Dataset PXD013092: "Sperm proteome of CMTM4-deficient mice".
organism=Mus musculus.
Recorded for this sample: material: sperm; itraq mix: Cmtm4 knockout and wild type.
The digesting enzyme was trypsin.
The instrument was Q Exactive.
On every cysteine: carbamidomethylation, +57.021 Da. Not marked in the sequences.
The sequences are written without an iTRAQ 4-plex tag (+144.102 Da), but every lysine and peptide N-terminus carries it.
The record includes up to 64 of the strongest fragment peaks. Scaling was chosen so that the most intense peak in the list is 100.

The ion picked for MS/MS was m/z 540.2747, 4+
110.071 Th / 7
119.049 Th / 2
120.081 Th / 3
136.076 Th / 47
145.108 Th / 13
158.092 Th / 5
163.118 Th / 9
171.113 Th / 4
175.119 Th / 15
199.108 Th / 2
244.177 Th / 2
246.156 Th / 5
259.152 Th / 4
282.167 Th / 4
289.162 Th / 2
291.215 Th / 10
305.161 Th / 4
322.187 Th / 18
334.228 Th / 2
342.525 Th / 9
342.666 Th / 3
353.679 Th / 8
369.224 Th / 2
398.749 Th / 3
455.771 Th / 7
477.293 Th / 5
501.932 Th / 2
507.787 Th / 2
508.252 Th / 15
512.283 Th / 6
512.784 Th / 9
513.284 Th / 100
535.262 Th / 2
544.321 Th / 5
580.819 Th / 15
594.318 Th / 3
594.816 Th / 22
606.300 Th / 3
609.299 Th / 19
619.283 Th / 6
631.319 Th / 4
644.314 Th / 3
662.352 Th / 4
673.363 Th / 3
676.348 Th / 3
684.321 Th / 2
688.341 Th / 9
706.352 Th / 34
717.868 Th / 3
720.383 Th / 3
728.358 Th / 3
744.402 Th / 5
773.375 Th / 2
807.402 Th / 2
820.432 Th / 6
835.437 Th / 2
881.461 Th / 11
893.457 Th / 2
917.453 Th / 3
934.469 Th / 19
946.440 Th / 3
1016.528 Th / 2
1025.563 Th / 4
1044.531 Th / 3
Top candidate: HIKENDYYTPTGEFR
Match confidence: 99%
Mods: only the fixed ones
Chemical formula: C92[13C]6H144N24[15N]2O29
Monoisotopic mass: 2157.0735 Da
Precursor mass error: -1.7 ppm
Matched intensity: 68%
Backbone bonds with an ion: 12 of 14
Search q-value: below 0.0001
Organism: Mus musculus
Neutral mass: 2157.070 Da
Order not shown by the fragments: I2-K3, G12-E13
Ions assigned: y1 = 175.119 | y2 = 322.187 | y4 = 508.252 | y5 = 609.299 | y6 = 706.352 | y6++ = 353.679 | y7 = 807.402 | b1 = 282.167 | b3++ = 334.228 | b4++ = 398.749 | b5++ = 455.771 | b6 = 1025.563 | b6++ = 513.284 | b6+++ = 342.525 | b7++ = 594.816 | b8++ = 676.348 | y1-NH3 = 158.092 | y2-NH3 = 305.161 | y6-H2O = 688.341 | b9-H2O++ = 717.868 | int TP-CO = 171.113 | int TP = 199.108 | int KEND = 631.319 | immonium H = 110.071 | immonium F = 120.081 | immonium Y = 136.076 | tag ion = 145.108